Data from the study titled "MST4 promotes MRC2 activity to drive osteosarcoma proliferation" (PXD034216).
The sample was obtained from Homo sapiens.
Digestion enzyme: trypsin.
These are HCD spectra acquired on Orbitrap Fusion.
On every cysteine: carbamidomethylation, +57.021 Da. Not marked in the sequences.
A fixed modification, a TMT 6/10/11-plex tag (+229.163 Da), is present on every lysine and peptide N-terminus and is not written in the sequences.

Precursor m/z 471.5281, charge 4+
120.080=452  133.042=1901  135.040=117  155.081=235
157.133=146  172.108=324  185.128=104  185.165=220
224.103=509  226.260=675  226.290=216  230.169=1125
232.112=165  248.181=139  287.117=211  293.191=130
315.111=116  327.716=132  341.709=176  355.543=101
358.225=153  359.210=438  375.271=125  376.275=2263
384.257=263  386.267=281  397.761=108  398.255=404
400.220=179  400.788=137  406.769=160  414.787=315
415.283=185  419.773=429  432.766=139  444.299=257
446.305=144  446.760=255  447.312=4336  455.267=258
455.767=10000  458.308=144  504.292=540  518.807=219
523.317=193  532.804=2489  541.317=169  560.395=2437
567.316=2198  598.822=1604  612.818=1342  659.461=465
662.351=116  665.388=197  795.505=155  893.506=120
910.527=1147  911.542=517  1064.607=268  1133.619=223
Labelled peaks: {"133.04": "Imm-C(cam)", "155.08": "int. PG", "157.13": "int. AL-CO", "185.13": "int. AL", "230.17": "intact tag", "315.11": "int. PGC", "341.71": "b5(2+)", "376.28": "y1", "386.27": "b1", "398.26": "b6(2+)", "446.76": "b7-H2O(2+)", "447.31": "y2", "455.77": "b7(2+)", "504.29": "b8(2+)", "523.32": "b3-NH3", "532.80": "b9(2+)", "560.40": "y3", "612.82": "b10(2+)", "659.46": "y4", "662.35": "b11(2+)", "665.39": "b5-NH3", "795.51": "b6", "893.51": "b7-NH3", "910.53": "b7", "1064.61": "b9"}
Interpretation: RPGAALDPGCVLAK (near certain)
Theoretical neutral mass: 1882.0864 Da | Backbone bonds with an ion: 10 of 13 | Source protein: Acetyl-CoA carboxylase 1 (ACACA, Q13085) | Location: 804-817 | Order taken from the database: P2-A5